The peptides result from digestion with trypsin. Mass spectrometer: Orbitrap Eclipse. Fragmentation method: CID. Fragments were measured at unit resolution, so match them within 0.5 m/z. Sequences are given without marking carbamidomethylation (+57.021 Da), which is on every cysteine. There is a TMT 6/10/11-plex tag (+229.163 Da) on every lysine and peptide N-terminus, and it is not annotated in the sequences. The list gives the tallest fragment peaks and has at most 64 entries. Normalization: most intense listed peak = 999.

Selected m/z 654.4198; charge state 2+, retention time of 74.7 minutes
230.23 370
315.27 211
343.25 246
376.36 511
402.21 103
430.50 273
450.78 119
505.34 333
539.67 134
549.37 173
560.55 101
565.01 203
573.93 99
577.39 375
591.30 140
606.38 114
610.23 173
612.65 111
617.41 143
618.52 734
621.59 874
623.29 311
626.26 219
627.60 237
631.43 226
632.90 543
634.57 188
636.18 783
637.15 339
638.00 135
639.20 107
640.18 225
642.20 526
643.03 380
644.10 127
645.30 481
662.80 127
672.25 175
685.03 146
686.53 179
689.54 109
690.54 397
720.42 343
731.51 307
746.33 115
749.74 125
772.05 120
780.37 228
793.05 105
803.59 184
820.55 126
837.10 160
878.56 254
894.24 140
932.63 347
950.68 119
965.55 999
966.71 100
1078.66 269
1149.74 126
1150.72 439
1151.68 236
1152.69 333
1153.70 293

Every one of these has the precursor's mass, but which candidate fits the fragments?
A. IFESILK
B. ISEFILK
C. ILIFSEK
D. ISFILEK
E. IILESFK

Best fit: D

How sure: 99%
Fragment annotation: a1 (315.27), b1 (343.25), y1 (376.36), y2 (505.34), a3 (549.37), b3 (577.39), y3 (618.52), precursor-H2O^2 (645.30), b4 (690.54), y4 (731.51), b5 (803.59), y5 (878.56), b6 (932.63), y6 (965.55), y6+i (966.71)